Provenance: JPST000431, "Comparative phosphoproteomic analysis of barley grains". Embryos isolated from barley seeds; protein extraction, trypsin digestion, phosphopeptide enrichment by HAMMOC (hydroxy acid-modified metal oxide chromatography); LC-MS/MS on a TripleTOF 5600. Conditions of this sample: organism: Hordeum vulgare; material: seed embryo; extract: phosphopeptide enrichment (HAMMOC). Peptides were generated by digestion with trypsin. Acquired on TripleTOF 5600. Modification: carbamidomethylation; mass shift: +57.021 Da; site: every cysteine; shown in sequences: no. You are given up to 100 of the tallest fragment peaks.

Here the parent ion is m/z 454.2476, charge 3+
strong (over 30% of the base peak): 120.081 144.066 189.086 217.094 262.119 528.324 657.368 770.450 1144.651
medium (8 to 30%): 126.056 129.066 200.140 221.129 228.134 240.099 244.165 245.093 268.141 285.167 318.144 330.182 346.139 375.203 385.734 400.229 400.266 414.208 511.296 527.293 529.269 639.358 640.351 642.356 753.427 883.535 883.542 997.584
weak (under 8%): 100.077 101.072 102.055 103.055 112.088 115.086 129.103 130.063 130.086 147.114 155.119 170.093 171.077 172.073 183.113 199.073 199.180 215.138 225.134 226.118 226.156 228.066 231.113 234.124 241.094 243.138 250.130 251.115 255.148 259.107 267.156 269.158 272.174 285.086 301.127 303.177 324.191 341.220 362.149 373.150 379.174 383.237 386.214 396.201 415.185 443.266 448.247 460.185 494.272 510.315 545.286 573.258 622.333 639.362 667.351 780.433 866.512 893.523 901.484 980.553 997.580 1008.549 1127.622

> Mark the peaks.
| m/z | ion |
|---|---|
| 147.114 | y1 |
| 244.165 | y2 |
| 400.266 | y3 |
| 528.324 | y4 |
| 657.368 | y5 |
| 770.450 | y6 |
| 385.734 | y6^2 |
| 883.535 | y7 |
| 997.580 | y8 |
| 1144.651 | y9 |
| 129.103 | y1-18 |
| 130.086 | y1-17 |
| 226.156 | y2-18 |
| 383.237 | y3-17 |
| 510.315 | y4-18 |
| 511.296 | y4-17 |
| 639.358 | y5-18 |
| 753.427 | y6-17 |
| 866.512 | y7-17 |
| 980.553 | y8-17 |
| 1127.622 | y9-17 |
| 199.073 | b2-18 |
| 346.139 | b3-18 |
| 460.185 | b4-18 |
| 189.086 | a2 |
| 448.247 | parent-18^3 |
| 200.140 | int(NL-28) |
| 228.134 | int(NL) |
| 234.124 | int(FN-28) |
| 262.119 | int(FN) |
| 285.167 | int(QR) |
| 341.220 | int(NLL) |
| 375.203 | int(FNL) |
| 396.201 | int(EQR-18) |
| 414.208 | int(EQR) |
| 527.293 | int(LEQR) |
| 101.072 | imm(Q) |
| 102.055 | imm(E) |
| 112.088 | imm(R-17) |
| 120.081 | imm(F) |

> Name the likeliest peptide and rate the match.
DTFNLLEQRPK
P(correct): 99%

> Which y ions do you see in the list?
y1, y2, y3, y4, y5, y6, y7, y8 and y9.